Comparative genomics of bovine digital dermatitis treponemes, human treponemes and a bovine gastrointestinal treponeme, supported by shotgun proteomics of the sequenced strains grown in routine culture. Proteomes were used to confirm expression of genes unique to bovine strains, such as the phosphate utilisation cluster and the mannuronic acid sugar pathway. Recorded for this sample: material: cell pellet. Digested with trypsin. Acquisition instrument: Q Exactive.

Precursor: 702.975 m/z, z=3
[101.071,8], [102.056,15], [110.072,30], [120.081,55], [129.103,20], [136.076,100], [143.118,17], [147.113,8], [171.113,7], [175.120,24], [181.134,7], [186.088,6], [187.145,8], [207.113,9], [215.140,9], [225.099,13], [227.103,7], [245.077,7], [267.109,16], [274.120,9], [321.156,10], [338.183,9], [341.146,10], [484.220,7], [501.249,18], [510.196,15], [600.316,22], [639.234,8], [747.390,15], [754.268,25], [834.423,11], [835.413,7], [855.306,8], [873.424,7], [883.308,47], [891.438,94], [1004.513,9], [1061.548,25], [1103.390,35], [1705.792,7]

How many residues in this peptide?
The peptide is 18 residues long.

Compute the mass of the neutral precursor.
From (m/z − 1.00728) × 3 we get 2105.903 Da.

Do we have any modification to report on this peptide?
No modifications to list.

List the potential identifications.
HEGADEDEYGIGSFVYYR
Reliability: firm

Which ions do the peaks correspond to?
imm(E) 102.056
imm(H) 110.072
imm(F) 120.081
imm(Y) 136.076
internal GI-CO 143.118
internal GI 171.113
y1 175.120
internal DE 245.077
b2 267.109
y2-NH3 321.156
y2 338.183
y3-NH3 484.220
y3 501.249
b5 510.196
y4 600.316
b6 639.234
y5 747.390
b7 754.268
y6 834.423
y7-H2O 873.424
b8 883.308
y7 891.438
y8 1004.513
y9 1061.548
b10 1103.390